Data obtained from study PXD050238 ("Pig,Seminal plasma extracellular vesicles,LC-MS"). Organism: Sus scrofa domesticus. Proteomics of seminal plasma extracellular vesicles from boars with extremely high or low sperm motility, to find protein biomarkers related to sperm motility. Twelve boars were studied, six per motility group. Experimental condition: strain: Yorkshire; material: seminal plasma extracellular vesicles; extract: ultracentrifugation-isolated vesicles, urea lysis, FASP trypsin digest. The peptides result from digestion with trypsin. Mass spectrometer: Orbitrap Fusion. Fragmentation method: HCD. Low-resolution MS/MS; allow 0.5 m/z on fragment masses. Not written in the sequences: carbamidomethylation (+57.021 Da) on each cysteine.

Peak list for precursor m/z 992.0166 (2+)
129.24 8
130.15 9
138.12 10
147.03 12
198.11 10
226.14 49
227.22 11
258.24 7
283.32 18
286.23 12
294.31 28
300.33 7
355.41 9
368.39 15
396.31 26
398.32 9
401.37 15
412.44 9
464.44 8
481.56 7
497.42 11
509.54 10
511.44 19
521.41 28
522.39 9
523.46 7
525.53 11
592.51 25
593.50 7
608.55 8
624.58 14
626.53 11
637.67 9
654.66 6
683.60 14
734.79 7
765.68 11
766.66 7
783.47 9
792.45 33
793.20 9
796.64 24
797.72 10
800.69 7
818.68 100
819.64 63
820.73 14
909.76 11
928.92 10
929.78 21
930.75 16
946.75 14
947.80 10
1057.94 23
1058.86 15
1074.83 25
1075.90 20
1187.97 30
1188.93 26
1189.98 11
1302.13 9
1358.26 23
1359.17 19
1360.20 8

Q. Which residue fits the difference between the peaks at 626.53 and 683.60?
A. The difference is 57.07, which corresponds to glycine (G), residue mass 57.02.

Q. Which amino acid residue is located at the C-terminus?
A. Lysine, written K.

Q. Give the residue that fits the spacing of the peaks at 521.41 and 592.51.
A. gap=71.10; residue=alanine (A); residue mass=71.04

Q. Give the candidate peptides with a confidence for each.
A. DGLDPQGLLQQPEAGGIFK [almost certain]

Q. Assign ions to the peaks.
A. y1-H2O (129.24) | a3 (258.24) | b3 (286.23) | y2 (294.31) | b4 (401.37) | y4 (464.44) | y5 (521.41) | y5 isotope (522.39) | y6 (592.51) | y6 isotope (593.50) | b6-H2O (608.55) | b6 (626.53) | b7 (683.60) | y14-H2O++ (734.79) | b8 (796.64) | b8 isotope (797.72) | y8-H2O (800.69) | y8 (818.68) | y8 isotope (819.64) | b9 (909.76) | y9-NH3 (929.78) | y9 (946.75) | y9 isotope (947.80) | y10 (1074.83) | y10 isotope (1075.90) | y11 (1187.97) | y11 isotope (1188.93)

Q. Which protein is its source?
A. Regucalcin (RGN, Q06AA3), residues 265 to 283.

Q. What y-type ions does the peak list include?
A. y2, y4, y5, y6, y8, y9, y10 and y11.

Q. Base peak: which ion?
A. What appears at m/z 818.68 is y8, namely the last 8 residues (PEAGGIFK), charge 1+.